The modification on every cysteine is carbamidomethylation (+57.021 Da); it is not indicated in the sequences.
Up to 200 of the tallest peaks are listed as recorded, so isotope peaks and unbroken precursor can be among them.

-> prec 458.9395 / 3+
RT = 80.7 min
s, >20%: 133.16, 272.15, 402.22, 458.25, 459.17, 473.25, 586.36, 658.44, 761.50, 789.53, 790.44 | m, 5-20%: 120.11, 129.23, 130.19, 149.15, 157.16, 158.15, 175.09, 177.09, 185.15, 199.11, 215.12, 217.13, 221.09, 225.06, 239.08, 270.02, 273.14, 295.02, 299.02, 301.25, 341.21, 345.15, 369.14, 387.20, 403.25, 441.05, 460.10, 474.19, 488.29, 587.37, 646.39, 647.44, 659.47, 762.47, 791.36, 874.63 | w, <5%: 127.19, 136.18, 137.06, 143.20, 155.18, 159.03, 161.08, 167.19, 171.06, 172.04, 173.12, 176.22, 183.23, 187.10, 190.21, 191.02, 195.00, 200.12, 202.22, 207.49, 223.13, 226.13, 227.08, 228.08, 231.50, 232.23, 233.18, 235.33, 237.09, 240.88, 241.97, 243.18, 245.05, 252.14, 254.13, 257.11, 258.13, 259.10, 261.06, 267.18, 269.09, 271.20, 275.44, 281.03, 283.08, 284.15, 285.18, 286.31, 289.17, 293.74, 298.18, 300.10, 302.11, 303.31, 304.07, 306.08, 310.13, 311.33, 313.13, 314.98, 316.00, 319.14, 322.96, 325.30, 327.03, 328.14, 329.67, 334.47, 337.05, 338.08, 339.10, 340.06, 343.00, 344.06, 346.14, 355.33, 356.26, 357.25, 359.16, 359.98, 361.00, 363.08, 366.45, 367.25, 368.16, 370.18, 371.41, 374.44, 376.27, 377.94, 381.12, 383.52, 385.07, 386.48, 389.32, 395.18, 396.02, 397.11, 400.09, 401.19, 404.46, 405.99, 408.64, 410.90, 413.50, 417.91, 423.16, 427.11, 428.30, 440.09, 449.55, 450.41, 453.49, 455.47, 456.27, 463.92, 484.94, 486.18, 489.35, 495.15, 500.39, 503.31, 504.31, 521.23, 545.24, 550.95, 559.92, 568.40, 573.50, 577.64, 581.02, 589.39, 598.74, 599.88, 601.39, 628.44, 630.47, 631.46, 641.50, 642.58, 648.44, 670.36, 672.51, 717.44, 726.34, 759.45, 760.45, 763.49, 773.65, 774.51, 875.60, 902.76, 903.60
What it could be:
1. RLAFLGMIAGLGR - secure, 99%
Mods: none | Formula: C62H107N19O14S | Theoretical neutral mass: 1373.7966 Da | Precursor mass error: +0.1 ppm | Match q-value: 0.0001 | Precursor neutral mass: 1373.797 Da
Explained peaks: 120.11 = F immonium | 157.16 = y1-H2O | 175.09 = y1 | 215.12 = y2-NH3 | 232.23 = y2 | 301.25 = b5 2+ | 341.21 = b3 | 402.22 = y4 | 403.25 = y4 iso1 | 473.25 = y5 | 474.19 = y5 iso1 | 488.29 = b4 | 489.35 = b4 iso1 | 586.36 = y6 | 587.37 = y6 iso1 | 601.39 = b5 | 658.44 = b6 | 659.47 = b6 iso1 | 717.44 = y7 | 774.51 = y8 | 789.53 = b7 | 790.44 = b7 iso1

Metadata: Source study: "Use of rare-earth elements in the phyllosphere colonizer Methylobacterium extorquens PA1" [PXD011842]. Species of origin: Methylorubrum extorquens PA1. Experimental condition: strain: PA1; material: bacterial cells. Protease: trypsin. Fragmentation by HCD; spectra measured on Orbitrap Fusion. Fragment masses are of low resolution, good to about 0.5 m/z.